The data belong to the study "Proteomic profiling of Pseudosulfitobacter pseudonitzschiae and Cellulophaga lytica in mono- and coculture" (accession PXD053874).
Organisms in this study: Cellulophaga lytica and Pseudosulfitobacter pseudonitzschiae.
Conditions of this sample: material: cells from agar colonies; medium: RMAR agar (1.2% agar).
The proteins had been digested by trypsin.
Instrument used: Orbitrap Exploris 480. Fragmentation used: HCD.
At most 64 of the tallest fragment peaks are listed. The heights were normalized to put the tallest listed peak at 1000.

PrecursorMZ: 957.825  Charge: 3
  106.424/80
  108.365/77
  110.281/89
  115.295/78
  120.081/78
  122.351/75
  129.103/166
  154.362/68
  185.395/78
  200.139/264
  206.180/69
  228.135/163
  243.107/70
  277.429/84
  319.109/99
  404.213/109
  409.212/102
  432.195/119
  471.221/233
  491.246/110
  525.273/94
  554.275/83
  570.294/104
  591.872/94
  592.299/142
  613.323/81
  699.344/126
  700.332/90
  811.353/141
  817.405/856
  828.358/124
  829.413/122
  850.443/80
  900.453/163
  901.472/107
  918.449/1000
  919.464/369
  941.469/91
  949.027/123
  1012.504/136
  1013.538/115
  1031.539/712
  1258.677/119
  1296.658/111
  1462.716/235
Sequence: NLNEVEEIAGNIIGM(ox)NLITPQTSAEGK - near certain
Formula: C121H203N33O45S
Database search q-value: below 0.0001
Protein: Succinate--CoA ligase [ADP-forming] subunit beta (sucC, F0RFX9)
Ions assigned: 129.103 = y1-H2O+, 200.139 = a2+, 228.135 = b2+, 243.107 = internal AGN, 319.109 = internal GM(ox)N, 404.213 = y4+, 409.212 = y8++, 432.195 = internal IGM(ox)N, 471.221 = b4+, 491.246 = y5+, 570.294 = b5+, 592.299 = y6+, 699.344 = b6+, 811.353 = b7-NH3+, 817.405 = y8+, 828.358 = b7+, 900.453 = y9-H2O+, 918.449 = y9+, 941.469 = b8+, 1012.504 = b9+, 1013.538 = y10-H2O+, 1031.539 = y10+, 1258.677 = y12+, 1296.658 = b12+, 1462.716 = y14+